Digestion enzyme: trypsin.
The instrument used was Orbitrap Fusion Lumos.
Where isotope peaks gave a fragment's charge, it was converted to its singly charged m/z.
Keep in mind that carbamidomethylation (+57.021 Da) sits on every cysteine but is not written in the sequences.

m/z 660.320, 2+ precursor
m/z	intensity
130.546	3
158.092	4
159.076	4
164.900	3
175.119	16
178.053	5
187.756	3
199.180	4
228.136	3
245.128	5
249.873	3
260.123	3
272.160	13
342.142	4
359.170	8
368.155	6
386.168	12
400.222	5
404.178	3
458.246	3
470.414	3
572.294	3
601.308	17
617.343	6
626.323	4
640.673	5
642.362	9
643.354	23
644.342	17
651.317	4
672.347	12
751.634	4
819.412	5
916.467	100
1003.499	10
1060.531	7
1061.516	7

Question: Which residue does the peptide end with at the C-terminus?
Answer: The residue is arginine (R).

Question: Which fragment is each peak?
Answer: 175.12 -> y1 +R, 601.31 -> y6, 672.35 -> y7 +A, 819.41 -> y8 +F, 916.47 -> y9 +P, 1003.50 -> y10 +S, 1060.53 -> y11 +G, 159.08 -> b2 +TG, 260.12 -> b3 +T, 404.18 -> b5 +GS, 158.09 -> y1-NH3, 386.17 -> b5-H2O, 651.32 -> precursor-H2O++, 245.13 -> internal-PF

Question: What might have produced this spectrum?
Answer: TGTGSPFAGNSPAR (0.99)

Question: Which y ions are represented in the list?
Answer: y1, y6, y7, y8, y9, y10 and y11.

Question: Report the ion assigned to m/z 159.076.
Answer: m/z 159.076 corresponds to b2, i.e. the first 2 residues (TG), charge 1+.

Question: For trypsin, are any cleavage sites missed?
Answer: Zero.

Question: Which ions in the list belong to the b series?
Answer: b2, b3 and b5.